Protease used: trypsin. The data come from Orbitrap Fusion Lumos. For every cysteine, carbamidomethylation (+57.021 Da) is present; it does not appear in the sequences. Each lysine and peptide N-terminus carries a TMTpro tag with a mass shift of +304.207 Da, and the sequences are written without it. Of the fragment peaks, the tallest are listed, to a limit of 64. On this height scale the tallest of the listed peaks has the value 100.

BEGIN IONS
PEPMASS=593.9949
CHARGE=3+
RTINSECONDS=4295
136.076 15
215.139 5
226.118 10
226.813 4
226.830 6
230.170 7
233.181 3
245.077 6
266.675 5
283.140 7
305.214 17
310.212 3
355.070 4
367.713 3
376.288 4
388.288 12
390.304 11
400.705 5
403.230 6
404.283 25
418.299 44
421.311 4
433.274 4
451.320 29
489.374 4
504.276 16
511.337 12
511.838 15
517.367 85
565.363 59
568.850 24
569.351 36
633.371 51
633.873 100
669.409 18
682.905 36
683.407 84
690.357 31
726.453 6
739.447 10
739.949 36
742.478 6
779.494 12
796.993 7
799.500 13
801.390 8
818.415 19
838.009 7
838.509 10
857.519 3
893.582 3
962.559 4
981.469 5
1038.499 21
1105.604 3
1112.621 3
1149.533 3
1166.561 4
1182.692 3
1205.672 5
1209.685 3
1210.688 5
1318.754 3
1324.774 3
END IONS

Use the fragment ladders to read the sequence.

The neutral mass calculated from the precursor m/z 593.9949 and charge 3+ is 1778.963 Da.

Start at 19.018 (water plus a proton) and follow the y series from the C-terminus:
y(n) 403.230: +384.212 = a gap that this step does not resolve
y(n) 504.276: +101.046 = T
y(n) 690.357: +186.081 = W
y(n) 818.415: +128.058 = Q
y(n) 981.469: +163.054 = Y
y(n) 1038.499: +57.030 = G
y(n) 1166.561: +128.062 = Q
The last y ion falls 613.41 short of MH+, which corresponds to a gap that this step does not resolve

b-ion ladder, read starting at the N-terminus, from a single proton (1.007):
b1 418.299: +417.292 = L/I with the terminal +304.21
b2 517.367: +99.068 = V
b4 742.478: +225.111 = a gap (could be P + Q, in either order)
b5 799.500: +57.022 = G
b6 962.559: +163.059 = Y

The complement of y 1166.561 lies 97.05 from b 517.367: P

The steps fix LVPQGYQWT[384.212 Da], where a mass stands for residues that they leave open. Leu and Ile weigh the same, so both are written L.

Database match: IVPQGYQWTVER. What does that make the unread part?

- VER: calculated 384.212, observed 384.212
Calculated mass 1778.964 Da; observed 1778.963 Da.

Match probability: 99%
Fragment annotation: 403.230 = y3 | 504.276 = y4 | 690.357 = y5 | 818.415 = y6 | 981.469 = y7 | 1038.499 = y8 | 1166.561 = y9 | 418.299 = b1 | 517.367 = b2 | 742.478 = b4 | 799.500 = b5 | 962.559 = b6 | 801.390 = y6-NH3 | 400.705 = y6-H2O++ | 1149.533 = y9-NH3 | 390.304 = a1 | 489.374 = a2 | 283.140 = internal PQG | 136.076 = imm Y | 305.214 = intact tag